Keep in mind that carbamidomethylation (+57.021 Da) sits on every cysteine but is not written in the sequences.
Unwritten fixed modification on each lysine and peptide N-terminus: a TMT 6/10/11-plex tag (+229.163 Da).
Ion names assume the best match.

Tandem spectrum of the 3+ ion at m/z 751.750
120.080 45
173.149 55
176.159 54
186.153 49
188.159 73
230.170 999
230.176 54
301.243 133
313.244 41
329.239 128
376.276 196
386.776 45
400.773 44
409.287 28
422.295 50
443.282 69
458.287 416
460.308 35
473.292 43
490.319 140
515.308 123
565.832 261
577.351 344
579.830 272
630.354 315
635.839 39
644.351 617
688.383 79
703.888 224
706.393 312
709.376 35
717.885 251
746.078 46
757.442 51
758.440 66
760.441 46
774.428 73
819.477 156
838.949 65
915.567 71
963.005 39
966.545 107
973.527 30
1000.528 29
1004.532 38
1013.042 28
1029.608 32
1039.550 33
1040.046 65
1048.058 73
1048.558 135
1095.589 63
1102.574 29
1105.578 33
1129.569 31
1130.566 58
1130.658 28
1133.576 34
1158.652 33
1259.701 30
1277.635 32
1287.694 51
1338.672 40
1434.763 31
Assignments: 376.28 = y1 | 490.32 = y2 | 577.35 = y3 | 706.39 = y4 | 819.48 = y5 | 966.55 = y6 | 1095.59 = y7 | 1338.67 = y9 | 963.01 = y12(2+) | 329.24 = b1 | 443.28 = b2 | 400.77 = b3(2+) | 915.57 = b4 | 458.29 = b4(2+) | 1029.61 = b5 | 515.31 = b5(2+) | 1158.65 = b6 | 579.83 = b6(2+) | 1287.69 = b7 | 644.35 = b7(2+) | 1434.76 = b8 | 717.89 = b8(2+) | 774.43 = b9(2+) | 838.95 = b10(2+) | 473.29 = y2-17 | 688.38 = y4-18 | 635.84 = b7-17(2+) | 709.38 = b8-17(2+) | 301.24 = a1 | 1130.66 = a6 | 1259.70 = a7 | 746.08 = parent-17(3+) | 120.08 = immonium F | 230.17 = tag ion
Candidate: VNKDNEEFIESNK - 99%
Mods: only the fixed ones | Formula: C90[13C]12H164N21[15N]3O32 | Theoretical neutral mass: 2252.2257 Da | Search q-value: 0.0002 | Taxon: Rattus norvegicus | Observed mass: 2252.228 Da | Order taken from the database: none

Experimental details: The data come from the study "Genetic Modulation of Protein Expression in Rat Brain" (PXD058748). The analysed material came from Rattus norvegicus. Conditions of this sample: material: whole brain. The peptides result from digestion with trypsin. Instrument: Orbitrap Fusion (fragmentation by HCD).